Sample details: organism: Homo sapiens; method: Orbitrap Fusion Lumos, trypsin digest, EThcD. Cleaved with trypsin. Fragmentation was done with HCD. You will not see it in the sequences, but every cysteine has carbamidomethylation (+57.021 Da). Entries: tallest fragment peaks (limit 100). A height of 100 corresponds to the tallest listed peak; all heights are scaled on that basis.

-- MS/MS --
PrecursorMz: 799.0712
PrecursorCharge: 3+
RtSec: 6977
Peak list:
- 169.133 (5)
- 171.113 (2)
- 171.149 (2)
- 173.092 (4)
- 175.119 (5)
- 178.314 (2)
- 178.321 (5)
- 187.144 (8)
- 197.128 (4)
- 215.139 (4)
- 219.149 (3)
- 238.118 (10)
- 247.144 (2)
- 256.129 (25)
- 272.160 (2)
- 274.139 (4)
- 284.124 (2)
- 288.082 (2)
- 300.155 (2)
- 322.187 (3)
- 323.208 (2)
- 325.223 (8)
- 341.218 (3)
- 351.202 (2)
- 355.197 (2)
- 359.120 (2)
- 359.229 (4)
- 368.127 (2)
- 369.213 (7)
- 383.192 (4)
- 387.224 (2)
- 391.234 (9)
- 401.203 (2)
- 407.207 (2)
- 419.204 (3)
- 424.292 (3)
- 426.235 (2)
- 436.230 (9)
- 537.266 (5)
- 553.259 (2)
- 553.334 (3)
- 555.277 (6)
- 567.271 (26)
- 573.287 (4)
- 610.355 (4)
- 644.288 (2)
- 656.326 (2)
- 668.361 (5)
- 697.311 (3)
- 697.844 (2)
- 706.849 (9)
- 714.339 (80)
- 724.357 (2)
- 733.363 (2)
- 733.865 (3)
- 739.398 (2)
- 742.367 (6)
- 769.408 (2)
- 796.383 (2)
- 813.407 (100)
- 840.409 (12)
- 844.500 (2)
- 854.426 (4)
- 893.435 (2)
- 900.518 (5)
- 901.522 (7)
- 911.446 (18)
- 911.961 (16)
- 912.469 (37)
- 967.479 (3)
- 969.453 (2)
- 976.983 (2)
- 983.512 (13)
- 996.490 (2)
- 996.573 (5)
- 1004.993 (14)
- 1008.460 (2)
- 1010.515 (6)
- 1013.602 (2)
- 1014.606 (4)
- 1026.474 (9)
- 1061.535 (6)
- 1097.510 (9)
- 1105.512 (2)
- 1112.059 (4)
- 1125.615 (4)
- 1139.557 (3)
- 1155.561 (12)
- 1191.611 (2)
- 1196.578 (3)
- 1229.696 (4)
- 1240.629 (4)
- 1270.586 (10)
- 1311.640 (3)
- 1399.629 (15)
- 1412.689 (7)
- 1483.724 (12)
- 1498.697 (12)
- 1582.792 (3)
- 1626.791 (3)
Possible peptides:
* ATTIGEPVKVEDGDAVVFMNFR, 50%
* ATTLGEPVKVEDGDAVVFMNFR, 50%
Leucine and isoleucine cannot be told apart here.
Neutral mass: 2394.192 Da
Fragment assignments for the leading candidate: 175.12 y1, 322.19 y2, 436.23 y3, 567.27 y4, 714.34 y5, 813.41 y6, 407.21 y6++, 912.47 y7, 983.51 y8, 1155.56 y10, 1270.59 y11, 1399.63 y12, 1498.70 y13, 1626.79 y14, 911.96 y16++, 1004.99 y18++, 1061.54 y19++, 1112.06 y20++, 173.09 b2, 274.14 b3, 387.22 b4, 573.29 b6, 769.41 b8, 996.57 b10, 1125.62 b11, 1412.69 b14, 706.85 b14++, 1483.72 b15, 742.37 b15++, 1582.79 b16, 419.20 y3-NH3, 697.31 y5-NH3, 796.38 y6-NH3, 854.43 y15-H2O++, 967.48 y17-H2O++, 256.13 b3-H2O, 369.21 b4-H2O, 426.24 b5-H2O, 555.28 b6-H2O, 697.84 b14-H2O++, 733.36 b15-H2O++, 359.23 a4, 169.13 PV-CO internal, 171.11 IG internal, 187.14 TI-CO internal, 197.13 PV internal, 215.14 TI internal, 219.15 VF-CO internal, 247.14 VF internal, 272.16 TIG internal, 284.12 GEP internal, 288.08 DGD internal, 300.16 IGE internal, 325.22 PVK internal, 359.12 DGDA internal, 383.19 GEPV internal, 401.20 TIGE internal, 424.29 PVKV internal, 553.33 PVKVE internal, 668.36 PVKVED internal, 733.87 b15-H2O++ isotope